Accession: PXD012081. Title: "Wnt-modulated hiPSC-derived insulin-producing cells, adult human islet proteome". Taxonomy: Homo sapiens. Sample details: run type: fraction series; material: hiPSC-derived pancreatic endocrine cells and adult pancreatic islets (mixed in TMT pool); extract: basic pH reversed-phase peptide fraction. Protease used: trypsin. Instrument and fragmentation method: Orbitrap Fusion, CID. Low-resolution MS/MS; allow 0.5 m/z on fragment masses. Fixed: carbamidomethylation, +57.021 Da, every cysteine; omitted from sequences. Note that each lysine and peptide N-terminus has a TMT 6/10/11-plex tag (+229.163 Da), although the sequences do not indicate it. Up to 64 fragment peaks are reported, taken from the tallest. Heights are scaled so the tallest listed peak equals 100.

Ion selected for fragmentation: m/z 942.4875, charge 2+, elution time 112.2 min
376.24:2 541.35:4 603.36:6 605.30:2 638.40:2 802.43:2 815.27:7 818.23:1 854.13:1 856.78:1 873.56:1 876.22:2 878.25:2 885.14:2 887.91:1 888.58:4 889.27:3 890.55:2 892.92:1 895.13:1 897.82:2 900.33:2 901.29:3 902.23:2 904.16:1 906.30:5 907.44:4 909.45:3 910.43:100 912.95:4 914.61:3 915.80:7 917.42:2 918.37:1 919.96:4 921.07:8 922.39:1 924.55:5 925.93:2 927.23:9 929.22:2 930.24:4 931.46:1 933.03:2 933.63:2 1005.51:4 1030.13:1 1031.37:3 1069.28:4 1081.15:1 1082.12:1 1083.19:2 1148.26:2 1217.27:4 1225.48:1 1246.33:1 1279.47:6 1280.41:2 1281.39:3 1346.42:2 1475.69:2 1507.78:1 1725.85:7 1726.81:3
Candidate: M[Oxidation]IDMGFEPDVQK 0.90
Formula: C77[13C]8H136N16[15N]2O25S2; Theoretical neutral mass: 1882.9575 Da; Precursor mass error: +1.6 ppm; Matched intensity: 15%; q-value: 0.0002; Protein: Probable ATP-dependent RNA helicase DDX23 (DDX23, Q9BUQ8); Species: Homo sapiens; Observed mass: 1882.960 Da
Explained peaks:
y1: 376.24
y3: 603.36
y5: 815.27
y9: 1279.47
b3: 605.30
b7: 1069.28
b9: 1281.39
y6-NH3: 927.23
y9 M+1: 1280.41